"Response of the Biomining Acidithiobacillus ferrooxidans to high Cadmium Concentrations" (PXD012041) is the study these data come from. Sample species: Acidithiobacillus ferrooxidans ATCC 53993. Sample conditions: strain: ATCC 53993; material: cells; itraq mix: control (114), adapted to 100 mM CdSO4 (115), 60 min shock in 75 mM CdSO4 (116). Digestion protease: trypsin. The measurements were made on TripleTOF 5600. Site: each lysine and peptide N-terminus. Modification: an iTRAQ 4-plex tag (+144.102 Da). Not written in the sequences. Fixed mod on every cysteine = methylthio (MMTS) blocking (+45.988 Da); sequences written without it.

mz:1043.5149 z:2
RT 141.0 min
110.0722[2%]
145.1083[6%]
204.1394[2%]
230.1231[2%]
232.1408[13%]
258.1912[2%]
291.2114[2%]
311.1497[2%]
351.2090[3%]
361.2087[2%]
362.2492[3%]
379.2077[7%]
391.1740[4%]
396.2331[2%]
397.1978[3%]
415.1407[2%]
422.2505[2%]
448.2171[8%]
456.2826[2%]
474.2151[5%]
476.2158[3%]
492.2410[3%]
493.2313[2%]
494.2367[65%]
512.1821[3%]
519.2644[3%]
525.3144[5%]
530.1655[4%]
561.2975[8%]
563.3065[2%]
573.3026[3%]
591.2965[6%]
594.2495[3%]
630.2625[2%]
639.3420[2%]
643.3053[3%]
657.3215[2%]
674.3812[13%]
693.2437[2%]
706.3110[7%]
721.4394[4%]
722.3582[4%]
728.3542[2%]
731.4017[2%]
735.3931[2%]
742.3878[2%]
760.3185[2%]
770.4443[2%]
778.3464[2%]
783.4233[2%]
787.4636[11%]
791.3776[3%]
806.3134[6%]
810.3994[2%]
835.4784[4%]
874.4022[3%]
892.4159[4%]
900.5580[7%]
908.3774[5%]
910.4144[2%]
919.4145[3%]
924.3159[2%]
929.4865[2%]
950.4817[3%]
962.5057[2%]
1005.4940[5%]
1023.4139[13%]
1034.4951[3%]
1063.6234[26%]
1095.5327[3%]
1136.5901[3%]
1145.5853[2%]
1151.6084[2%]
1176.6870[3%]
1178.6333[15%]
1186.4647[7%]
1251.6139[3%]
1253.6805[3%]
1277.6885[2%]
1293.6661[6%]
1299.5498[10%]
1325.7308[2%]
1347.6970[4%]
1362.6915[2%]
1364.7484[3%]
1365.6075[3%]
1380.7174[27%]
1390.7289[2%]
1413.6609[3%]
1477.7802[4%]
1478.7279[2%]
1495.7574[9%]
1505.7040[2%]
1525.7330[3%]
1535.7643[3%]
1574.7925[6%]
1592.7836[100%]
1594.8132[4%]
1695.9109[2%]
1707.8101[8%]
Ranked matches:
1) SFDPDSDDYLILLSEGR, 0.99
Modified residues: only the fixed ones; Elemental formula: C89[13C]3H140N21[15N]O33; Monoisotopic mass: 2085.0024 Da; Mass error: +6.1 ppm; Intensity explained: 66%; Cleavages seen: 13 of 16; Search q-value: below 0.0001; Source protein: Adenosylhomocysteinase (ahcY, A0A2W1K676); Taxon: Acidithiobacillus ferrooxidans; Residues the ladder does not order: S14-R17
Peak assignments: 448.2171 -> y4; 561.2975 -> y5; 674.3812 -> y6; 787.4636 -> y7; 900.5580 -> y8; 1063.6234 -> y9; 1178.6333 -> y10; 1293.6661 -> y11; 1380.7174 -> y12; 1592.7836 -> y14; 1707.8101 -> y15; 232.1408 -> b1; 379.2077 -> b2; 494.2367 -> b3; 591.2965 -> b4; 706.3110 -> b5; 908.3774 -> b7; 1023.4139 -> b8; 1186.4647 -> b9; 1299.5498 -> b10; 1525.7330 -> b12; 770.4443 -> y7-NH3; 1362.6915 -> y12-H2O; 1478.7279 -> y13-NH3; 1574.7925 -> y14-H2O; 919.4145 -> y16-NH3²⁺; 351.2090 -> a2; 1034.4951 -> precursor-H2O²⁺; 145.1083 -> whole tag